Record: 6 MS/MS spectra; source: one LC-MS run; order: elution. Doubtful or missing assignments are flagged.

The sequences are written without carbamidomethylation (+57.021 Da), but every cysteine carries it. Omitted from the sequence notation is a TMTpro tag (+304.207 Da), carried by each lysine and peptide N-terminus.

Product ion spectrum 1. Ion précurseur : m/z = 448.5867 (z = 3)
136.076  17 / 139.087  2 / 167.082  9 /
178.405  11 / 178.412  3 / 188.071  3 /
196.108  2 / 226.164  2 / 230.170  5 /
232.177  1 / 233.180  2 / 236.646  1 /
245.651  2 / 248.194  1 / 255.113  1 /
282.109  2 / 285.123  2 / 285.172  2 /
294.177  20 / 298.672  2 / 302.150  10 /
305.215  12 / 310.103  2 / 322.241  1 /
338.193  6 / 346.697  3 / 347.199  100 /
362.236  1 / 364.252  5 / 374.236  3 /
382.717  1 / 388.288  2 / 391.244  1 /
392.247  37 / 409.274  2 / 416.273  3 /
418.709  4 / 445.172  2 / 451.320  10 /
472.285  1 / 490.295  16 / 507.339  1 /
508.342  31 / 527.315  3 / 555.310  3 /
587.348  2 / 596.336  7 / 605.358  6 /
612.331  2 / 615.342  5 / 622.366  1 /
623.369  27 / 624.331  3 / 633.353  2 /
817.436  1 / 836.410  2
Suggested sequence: SYS[Dehydrated]PDGK (weak); SYSPD[Dehydrated]GK (weak)
The site of the modification is ambiguous.
Protein: Matrin-3 (MATR3, P43243)
Interpreted peaks, assuming the first: y1 +K (451.320), y1²⁺ (226.164), y2 +G (508.342), y3 +D (623.369), b1 +S (392.247), b2 +Y (555.310), b3 +S[Dehydrated] (624.331), b5 +PD (836.410), y3-H2O (605.358), a1 (364.252), a2 (527.315), a3 (596.336), internal S[Dehydrated]PD (282.109), internal YS[Dehydrated]PD (445.172), imm. Y (136.076), intact tag (305.215)

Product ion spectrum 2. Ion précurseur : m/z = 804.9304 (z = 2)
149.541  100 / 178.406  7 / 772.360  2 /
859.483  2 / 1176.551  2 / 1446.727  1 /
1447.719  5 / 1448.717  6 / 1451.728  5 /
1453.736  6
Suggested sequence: AMQDAEVSK with a sodium ion in place of a proton (+21.982 Da); the site is not settled (weak)
Interpreted peaks: y5 (859.483)

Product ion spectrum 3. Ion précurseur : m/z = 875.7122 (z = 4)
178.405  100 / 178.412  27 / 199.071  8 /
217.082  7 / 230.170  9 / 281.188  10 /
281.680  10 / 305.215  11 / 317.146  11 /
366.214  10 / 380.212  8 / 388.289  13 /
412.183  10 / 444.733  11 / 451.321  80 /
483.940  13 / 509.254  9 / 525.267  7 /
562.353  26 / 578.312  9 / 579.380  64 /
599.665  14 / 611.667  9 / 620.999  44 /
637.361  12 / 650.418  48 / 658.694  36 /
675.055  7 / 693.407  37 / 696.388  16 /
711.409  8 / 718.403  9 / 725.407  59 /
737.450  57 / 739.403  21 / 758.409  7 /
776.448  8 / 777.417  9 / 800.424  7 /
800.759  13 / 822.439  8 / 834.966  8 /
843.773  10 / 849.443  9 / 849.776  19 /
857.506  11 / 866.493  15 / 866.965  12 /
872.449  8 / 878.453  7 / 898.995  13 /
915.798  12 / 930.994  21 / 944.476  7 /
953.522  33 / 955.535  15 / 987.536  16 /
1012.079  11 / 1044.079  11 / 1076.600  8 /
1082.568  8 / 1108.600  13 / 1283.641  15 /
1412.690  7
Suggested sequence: GM[Oxidation]LHEEKPGEQILEGGSESESAQK as its M+1 isotope (strong)
Protein: Transport and Golgi organization protein 1 homolog (MIA3, Q5JRA6)
Interpreted peaks: y1 +K (451.321), y2 +Q (579.380), y3 +A (650.418), y4 +S (737.450), y5 +E (866.493), y6 +S (953.522), y7 +E (1082.568), y10 +GGS (1283.641), y11 +E (1412.690), b4²⁺ (380.212), b5²⁺ +E (444.733), b6²⁺ +E (509.254), b7²⁺ +K (725.407), b7³⁺ (483.940), b10²⁺ +PGE (866.965), b10³⁺ (578.312), b11²⁺ +Q (930.994), b11³⁺ (620.999), b12²⁺ +I (987.536), b12³⁺ (658.694), b13²⁺ +L (1044.079), b13³⁺ (696.388), b14²⁺ +E (1108.600), b14³⁺ (739.403), b15³⁺ +G (758.409), b16³⁺ +G (777.417), b18³⁺ +SE (849.443), b19³⁺ +S (878.453), y2-NH3 (562.353), y2-NH3²⁺ (281.680), internal SE-H2O (199.071), internal SE (217.082), internal PGEQ (412.183), internal PGEQI (525.267), intact tag (305.215), b18³⁺ iso1 (849.776)

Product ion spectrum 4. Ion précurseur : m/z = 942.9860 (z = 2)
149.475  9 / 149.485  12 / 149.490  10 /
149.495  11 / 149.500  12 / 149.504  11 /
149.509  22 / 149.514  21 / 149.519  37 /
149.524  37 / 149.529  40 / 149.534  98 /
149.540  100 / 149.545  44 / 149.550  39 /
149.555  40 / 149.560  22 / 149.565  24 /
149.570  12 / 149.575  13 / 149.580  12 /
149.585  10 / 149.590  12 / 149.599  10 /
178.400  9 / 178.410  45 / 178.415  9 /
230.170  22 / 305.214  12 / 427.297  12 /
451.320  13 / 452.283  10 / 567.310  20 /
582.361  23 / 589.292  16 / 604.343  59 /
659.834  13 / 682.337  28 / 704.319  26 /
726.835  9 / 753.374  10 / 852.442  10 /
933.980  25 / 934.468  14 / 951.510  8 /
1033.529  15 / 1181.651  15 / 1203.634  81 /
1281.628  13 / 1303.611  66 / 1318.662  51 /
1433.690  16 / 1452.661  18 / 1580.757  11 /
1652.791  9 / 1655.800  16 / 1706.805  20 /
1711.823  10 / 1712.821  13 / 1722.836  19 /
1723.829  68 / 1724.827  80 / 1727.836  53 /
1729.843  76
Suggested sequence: FDDAVVQSDMK with a sodium ion in place of a proton (+21.982 Da) (unlocalised) (strong)
Protein: Heat shock cognate 71 kDa protein (HSPA8, P11142)
Interpreted peaks: y1 +K (451.320), y2 +M (582.361), y5 +QSD[Cation:Na] (934.468), y6 +V (1033.529), y8 +AV (1203.634), y9 +D (1318.662), y9²⁺ (659.834), y10 +D (1433.690), b1 +F (452.283), b2 +D (567.310), b3 +D (682.337), b4 +A (753.374), b5 +V (852.442), b6 +V (951.510), b9 +QSD[Cation:Na] (1303.611), precursor-H2O²⁺ (933.980), intact tag (305.214)

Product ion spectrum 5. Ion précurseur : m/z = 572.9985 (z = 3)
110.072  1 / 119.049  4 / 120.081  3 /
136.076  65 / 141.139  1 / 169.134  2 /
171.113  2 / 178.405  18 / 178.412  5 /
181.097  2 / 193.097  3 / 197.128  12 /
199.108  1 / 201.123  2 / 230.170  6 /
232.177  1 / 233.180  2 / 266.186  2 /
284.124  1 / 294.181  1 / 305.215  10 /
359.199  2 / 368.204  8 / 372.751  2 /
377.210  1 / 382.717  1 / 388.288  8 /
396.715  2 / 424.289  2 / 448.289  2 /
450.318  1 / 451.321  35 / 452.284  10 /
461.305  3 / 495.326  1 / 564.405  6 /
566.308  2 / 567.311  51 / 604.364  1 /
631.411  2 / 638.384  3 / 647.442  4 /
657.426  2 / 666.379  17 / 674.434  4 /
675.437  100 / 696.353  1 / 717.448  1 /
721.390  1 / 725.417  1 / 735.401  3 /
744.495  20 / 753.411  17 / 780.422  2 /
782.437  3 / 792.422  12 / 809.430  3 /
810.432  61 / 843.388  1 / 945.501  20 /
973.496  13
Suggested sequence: FDVSGYPT[Dehydrated]IK (weak); FDVSGYPT[Dehydrated]LK (weak)
These differ only by I and L, which have the same mass.
Interpreted peaks, assuming the first: y1 +K (451.321), y2 +I (564.405), y3 +T[Dehydrated] (647.442), y4 +P (744.495), y4²⁺ (372.751), b1 +F (452.284), b2 +D (567.311), b3 +V (666.379), b4 +S (753.411), b5 +G (810.432), b6 +Y (973.496), b4-H2O (735.401), b5-H2O (792.422), a1 (424.289), a3 (638.384), a4 (725.417), a5 (782.437), a6 (945.501), internal T[Dehydrated]I-CO (169.134), internal PT[Dehydrated] (181.097), internal T[Dehydrated]I (197.128), internal PT[Dehydrated]I (294.181), imm. F (120.081), imm. Y (136.076), intact tag (305.215)

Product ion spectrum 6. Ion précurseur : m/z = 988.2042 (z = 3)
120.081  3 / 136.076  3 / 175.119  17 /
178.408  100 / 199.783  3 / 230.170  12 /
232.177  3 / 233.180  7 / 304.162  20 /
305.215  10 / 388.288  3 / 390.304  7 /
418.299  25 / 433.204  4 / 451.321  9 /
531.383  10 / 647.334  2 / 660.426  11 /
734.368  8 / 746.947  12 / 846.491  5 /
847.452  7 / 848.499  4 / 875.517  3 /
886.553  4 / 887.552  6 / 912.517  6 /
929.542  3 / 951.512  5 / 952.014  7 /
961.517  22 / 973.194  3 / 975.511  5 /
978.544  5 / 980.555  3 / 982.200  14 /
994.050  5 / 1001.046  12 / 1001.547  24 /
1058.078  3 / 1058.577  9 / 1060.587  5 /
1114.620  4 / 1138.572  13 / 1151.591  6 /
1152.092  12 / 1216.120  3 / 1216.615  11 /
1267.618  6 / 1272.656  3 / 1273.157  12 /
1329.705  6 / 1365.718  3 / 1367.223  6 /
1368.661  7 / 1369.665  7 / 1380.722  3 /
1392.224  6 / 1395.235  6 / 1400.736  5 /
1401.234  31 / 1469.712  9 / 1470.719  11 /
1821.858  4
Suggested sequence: LLEGEDVKTTEYQLSTLEER as its M+1 isotope (very strong)
Protein: Keratin, type I cytoskeletal 20 (KRT20, P35900)
Interpreted peaks: y1 +R (175.119), y2 +E (304.162), y3 +E (433.204), y5 +TL (647.334), y6 +S (734.368), y7 +L (847.452), y8 +Q (975.511), y9 +Y (1138.572), y10 +E (1267.618), y11 +T (1368.661), y12 +T (1469.712), y13²⁺ +K (951.512), y14²⁺ +V (1001.046), y17²⁺ +GED (1151.591), y18²⁺ +E (1216.120), y19²⁺ +L (1272.656), b1 +L (418.299), b2 +L (531.383), b3 +E (660.426), b5 +GE (846.491), b6 +D (961.517), b7 +V (1060.587), b8²⁺ +K (746.947), b11²⁺ +TTE (912.517), b12²⁺ +Y (994.050), b13²⁺ +Q (1058.078), b14²⁺ +L (1114.620), a1 (390.304), precursor-NH3³⁺ (982.200), imm. Y (136.076), intact tag (305.215), y13²⁺ iso1 (952.014), y14²⁺ iso1 (1001.547), b13²⁺ iso1 (1058.577), y17²⁺ iso1 (1152.092), y18²⁺ iso1 (1216.615), y19²⁺ iso1 (1273.157), y11 iso1 (1369.665), y12 iso1 (1470.719)

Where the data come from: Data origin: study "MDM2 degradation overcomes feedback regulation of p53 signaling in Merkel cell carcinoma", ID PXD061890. Source species: Homo sapiens. Enzyme used for proteolysis: trypsin. Which instrument and fragmentation? Orbitrap Fusion Lumos and HCD.